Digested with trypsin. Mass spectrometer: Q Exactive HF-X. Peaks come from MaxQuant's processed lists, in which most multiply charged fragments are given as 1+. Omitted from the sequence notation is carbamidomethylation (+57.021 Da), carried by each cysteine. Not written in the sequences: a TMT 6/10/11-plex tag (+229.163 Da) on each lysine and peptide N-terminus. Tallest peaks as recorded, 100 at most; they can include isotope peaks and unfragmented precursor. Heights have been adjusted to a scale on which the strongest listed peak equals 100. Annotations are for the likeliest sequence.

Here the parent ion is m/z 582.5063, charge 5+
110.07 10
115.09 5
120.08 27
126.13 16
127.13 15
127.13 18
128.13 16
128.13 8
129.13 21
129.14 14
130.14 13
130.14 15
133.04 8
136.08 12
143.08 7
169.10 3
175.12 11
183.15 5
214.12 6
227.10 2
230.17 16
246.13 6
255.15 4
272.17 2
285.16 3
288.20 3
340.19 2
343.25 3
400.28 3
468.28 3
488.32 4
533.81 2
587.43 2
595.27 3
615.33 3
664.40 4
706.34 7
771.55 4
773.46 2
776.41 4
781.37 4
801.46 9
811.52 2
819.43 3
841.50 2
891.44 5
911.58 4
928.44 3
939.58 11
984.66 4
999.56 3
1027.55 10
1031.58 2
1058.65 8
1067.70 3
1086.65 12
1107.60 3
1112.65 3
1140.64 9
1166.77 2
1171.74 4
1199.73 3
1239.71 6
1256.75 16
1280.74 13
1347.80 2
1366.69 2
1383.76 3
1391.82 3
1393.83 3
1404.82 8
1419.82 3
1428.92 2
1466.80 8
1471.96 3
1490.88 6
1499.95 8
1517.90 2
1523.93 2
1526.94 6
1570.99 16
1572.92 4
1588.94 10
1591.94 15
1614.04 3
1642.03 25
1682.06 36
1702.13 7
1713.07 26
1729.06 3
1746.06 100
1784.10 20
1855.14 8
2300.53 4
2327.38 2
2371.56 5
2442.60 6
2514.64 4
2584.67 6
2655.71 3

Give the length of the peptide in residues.
A total of 23 residues.

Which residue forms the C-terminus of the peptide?
Arginine, symbol R.

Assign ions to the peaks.
* 175.12 = y1+
* 288.20 = y2+
* 488.32 = y4+
* 776.41 = y6+
* 891.44 = y7+
* 468.28 = b2+
* 664.40 = b4+
* 801.46 = b5+
* 1027.55 = b7+
* 1140.64 = b8+
* 1239.71 = b9+
* 1383.76 = b11+
* 1466.80 = b12-H2O+
* 773.46 = a5+
* 999.56 = a7+
* 1112.65 = a8+
* 110.07 = imm(H)
* 120.08 = imm(F)
* 133.04 = imm(C(cam))
* 230.17 = tag ion
* 126.13 = reporter
* 127.13 = reporter
* 127.13 = reporter
* 128.13 = reporter
* 128.13 = reporter
* 129.13 = reporter
* 129.14 = reporter
* 130.14 = reporter
* 130.14 = reporter

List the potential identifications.
1. THPVHPELVSGTFLCLDCQTVIR, firm, 99%

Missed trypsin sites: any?
No.

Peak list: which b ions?
b2, b4, b5, b7, b8, b9 and b11.

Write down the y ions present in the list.
y1, y2, y4, y6 and y7.

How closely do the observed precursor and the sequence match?
The mass error is +0.4 ppm, as the calculated m/z is 582.5060.